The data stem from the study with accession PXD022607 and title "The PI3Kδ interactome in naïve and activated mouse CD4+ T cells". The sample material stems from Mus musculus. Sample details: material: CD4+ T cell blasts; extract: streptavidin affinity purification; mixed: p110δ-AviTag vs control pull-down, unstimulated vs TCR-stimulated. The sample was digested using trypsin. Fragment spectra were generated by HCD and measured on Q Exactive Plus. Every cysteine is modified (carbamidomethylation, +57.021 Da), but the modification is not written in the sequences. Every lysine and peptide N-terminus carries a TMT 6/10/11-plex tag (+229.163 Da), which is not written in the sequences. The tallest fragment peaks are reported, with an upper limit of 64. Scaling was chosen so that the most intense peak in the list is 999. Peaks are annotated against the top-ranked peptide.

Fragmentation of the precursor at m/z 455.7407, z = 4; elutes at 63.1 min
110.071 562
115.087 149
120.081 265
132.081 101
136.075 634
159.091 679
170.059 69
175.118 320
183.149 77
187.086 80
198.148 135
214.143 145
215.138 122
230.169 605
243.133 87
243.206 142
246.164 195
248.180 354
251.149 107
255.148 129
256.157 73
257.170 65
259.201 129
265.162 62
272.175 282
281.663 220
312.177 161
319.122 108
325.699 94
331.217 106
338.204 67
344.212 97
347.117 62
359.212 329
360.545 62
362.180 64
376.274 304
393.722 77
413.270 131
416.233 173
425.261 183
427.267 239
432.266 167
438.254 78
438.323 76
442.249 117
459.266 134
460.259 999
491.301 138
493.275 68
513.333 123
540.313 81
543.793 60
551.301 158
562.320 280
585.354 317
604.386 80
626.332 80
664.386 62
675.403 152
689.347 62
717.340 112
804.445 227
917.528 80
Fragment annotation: 175.12 y1 +R; 312.18 y2 +H; 425.26 y3 +L; 562.32 y4 +H; 281.66 y4(2+); 675.40 y5 +I; 338.20 y5(2+); 804.45 y6 +E; 917.53 y7 +I; 459.27 y7(2+); 359.21 b1 +E; 460.26 b2 +T; 717.34 b4 +PC; 393.72 y6-H2O(2+); 543.79 y8-NH3(2+); 442.25 b2-H2O; 689.35 b9-H2O(2+); 331.22 a1; 432.27 a2; 215.14 int(IE-CO); 243.13 int(IE); 251.15 int(IH); 319.12 int(CW-CO); 347.12 int(CW); 493.28 int(IEIH); 110.07 immonium H; 159.09 immonium W; 230.17 cleaved tag
Top candidate: ETPCWIEIHLHR
Reliability: 99%
Next best: none found
Modified residues: only the fixed ones
Chemical formula: C79[13C]4H127N22[15N]O21S
Backbone bonds with an ion: 10 of 11
Organism: Mus musculus